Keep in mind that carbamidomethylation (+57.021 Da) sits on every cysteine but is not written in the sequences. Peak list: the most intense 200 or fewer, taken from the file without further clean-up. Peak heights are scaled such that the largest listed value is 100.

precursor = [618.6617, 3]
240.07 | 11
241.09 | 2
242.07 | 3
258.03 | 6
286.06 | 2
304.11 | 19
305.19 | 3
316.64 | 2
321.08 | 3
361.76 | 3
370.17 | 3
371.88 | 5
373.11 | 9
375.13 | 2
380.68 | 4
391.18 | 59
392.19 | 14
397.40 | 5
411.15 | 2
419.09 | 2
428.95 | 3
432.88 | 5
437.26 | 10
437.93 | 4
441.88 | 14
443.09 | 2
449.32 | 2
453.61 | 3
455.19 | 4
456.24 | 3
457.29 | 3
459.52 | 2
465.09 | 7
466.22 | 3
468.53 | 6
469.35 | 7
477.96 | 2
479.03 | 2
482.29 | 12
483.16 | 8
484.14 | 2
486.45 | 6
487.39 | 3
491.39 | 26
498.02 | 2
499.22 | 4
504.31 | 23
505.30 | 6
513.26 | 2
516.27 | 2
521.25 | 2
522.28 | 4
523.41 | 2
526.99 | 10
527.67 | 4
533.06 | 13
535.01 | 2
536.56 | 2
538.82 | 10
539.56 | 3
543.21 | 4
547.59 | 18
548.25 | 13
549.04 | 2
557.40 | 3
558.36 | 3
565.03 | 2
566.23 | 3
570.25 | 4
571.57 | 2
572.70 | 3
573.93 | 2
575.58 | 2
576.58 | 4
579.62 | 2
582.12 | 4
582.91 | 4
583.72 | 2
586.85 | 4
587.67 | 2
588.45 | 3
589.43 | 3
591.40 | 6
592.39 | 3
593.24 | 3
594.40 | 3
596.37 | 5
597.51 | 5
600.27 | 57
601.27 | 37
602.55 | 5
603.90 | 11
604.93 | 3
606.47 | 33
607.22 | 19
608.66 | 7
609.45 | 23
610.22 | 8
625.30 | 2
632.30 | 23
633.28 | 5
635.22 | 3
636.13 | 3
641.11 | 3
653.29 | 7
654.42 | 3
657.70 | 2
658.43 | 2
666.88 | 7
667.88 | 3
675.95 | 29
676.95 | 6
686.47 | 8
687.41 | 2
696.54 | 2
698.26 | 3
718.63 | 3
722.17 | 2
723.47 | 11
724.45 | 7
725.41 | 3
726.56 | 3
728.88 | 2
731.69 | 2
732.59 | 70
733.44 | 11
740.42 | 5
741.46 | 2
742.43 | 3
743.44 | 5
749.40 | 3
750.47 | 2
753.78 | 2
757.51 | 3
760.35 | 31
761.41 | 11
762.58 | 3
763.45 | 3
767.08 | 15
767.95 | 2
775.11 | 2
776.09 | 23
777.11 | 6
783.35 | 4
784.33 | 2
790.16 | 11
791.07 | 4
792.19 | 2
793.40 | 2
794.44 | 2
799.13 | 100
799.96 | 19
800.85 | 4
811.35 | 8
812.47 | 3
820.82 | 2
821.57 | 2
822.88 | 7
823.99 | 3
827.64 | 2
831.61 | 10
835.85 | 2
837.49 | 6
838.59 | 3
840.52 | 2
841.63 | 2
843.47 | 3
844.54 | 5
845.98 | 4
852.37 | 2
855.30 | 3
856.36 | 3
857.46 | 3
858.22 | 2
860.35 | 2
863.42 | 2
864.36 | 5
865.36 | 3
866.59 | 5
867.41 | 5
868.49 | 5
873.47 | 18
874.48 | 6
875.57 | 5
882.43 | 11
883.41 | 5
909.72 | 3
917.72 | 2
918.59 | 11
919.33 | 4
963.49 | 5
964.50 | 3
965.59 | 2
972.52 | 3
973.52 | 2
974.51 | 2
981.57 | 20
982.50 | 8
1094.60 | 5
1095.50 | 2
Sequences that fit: {"EQPGAGLSAAVLQQLSER": "99%"}
Chemical formula: C78H132N24O28; Intensity explained: 47%; Organism: Chlamydomonas reinhardtii
Ion assignments: 240.07 b2-H2O, 304.11 y2, 373.11 y3-H2O, 391.18 y3, 392.19 y3 M+1, 437.26 y7++, 441.88 b10++, 482.29 b11-H2O++, 491.39 b11++, 504.31 y4, 505.30 y4 M+1, 538.82 b12-H2O++, 548.25 b12++, 632.30 y5, 633.28 y5 M+1, 653.29 b7, 654.42 b7 M+1, 675.95 b14++, 686.47 y13++, 723.47 b15-H2O++ or b8-NH3, 732.59 b15++, 740.42 b8, 741.46 b8 M+1, 760.35 y6, 761.41 y6 M+1, 767.08 b16-H2O++, 776.09 b16++, 799.13 y16++, 811.35 b9, 812.47 b9 M+1, 831.61 b17-H2O++, 873.47 y7, 874.48 y7 M+1, 882.43 b10, 883.41 b10 M+1, 972.52 y8, 973.52 y8 M+1, 981.57 b11, 982.50 b11 M+1, 1094.60 b12, 1095.50 b12 M+1

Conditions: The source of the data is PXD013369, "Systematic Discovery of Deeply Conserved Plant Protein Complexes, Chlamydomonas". Origin (species): Chlamydomonas reinhardtii. Recorded for this sample: run type: fraction series; strain: UTEX 2337 (cell wall-less); material: whole cells; extract: nuclear extract (CelLytic PN kit); method: size exclusion fractionation (BioSep-SEC-s4000), Orbitrap Fusion; fraction: 14. Enzyme: trypsin. Low-resolution MS/MS; allow 0.5 m/z on fragment masses.